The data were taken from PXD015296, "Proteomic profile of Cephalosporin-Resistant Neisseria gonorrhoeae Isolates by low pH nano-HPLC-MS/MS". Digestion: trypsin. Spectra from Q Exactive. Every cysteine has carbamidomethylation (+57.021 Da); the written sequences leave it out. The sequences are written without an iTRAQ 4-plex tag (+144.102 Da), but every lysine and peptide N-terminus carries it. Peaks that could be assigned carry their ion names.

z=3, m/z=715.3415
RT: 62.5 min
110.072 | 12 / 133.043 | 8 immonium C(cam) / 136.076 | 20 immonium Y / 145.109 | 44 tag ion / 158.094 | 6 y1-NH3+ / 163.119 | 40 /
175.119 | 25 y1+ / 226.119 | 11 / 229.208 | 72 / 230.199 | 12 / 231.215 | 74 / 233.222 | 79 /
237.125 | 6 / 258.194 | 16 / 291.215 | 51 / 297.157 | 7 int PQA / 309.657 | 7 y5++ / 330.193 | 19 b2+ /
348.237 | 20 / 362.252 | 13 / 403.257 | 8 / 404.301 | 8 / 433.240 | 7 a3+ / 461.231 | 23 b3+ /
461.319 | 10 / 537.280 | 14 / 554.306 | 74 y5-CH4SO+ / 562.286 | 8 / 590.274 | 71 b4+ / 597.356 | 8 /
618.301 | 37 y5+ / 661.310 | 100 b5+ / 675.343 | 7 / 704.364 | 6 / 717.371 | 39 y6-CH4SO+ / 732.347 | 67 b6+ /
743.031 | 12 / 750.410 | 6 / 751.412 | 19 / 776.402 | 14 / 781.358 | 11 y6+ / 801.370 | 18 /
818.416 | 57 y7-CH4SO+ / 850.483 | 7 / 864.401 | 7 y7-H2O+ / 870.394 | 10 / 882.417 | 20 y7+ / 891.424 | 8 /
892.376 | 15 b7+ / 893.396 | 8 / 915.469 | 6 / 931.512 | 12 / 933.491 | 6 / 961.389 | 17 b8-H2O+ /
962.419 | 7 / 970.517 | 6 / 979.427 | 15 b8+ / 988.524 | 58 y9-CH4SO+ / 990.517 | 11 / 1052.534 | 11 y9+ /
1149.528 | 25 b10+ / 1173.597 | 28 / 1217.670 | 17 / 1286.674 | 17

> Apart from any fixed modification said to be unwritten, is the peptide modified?
Yes, it is modified: oxidation on M17.

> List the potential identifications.
GQMEAACSLGLTYPQAM[Oxidation]R [99%]

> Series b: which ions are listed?
b2, b3, b4, b5, b6, b7, b8 and b10.

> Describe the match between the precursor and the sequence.
Calculated m/z 715.3400 implies an error of +2.1 ppm.

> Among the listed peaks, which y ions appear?
y1, y5, y6, y7 and y9.